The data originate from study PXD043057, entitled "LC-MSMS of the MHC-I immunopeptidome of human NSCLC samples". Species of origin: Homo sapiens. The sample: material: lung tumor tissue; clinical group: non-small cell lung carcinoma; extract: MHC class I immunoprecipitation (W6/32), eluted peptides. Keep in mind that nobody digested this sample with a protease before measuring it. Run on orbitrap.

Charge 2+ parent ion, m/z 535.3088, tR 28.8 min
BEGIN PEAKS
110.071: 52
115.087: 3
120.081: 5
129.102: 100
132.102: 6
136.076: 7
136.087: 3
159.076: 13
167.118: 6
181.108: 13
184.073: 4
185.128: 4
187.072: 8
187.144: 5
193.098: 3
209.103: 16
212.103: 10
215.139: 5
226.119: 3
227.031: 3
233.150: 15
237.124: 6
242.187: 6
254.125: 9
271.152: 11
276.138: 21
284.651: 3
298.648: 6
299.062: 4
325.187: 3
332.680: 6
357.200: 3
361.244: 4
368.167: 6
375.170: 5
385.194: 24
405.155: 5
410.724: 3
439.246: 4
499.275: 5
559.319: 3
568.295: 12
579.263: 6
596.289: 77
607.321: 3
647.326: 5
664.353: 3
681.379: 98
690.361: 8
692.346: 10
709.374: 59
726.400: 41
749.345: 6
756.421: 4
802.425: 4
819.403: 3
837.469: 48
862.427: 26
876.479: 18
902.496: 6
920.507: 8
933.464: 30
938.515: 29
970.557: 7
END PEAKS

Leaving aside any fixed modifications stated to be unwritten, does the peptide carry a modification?
No, none.

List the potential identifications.
NRNPNLKTL 99%

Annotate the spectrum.
- 132.102: y1
- 233.150: y2
- 361.244: y3
- 271.152: b2
- 385.194: b3
- 596.289: b5
- 298.648: b5 2+
- 709.374: b6
- 837.469: b7
- 938.515: b8
- 215.139: y2-H2O
- 254.125: b2-NH3
- 368.167: b3-NH3
- 579.263: b5-NH3
- 692.346: b6-NH3
- 410.724: b7-NH3 2+
- 920.507: b8-H2O
- 357.200: a3
- 568.295: a5
- 681.379: a6
- 325.187: internal-PNL
Further peaks fit a co-eluting peptide: HAIMRSPQM (2+, m/z 535.77): b2 209.103, y3 375.170, y6 749.345, y7 862.427, y8 933.464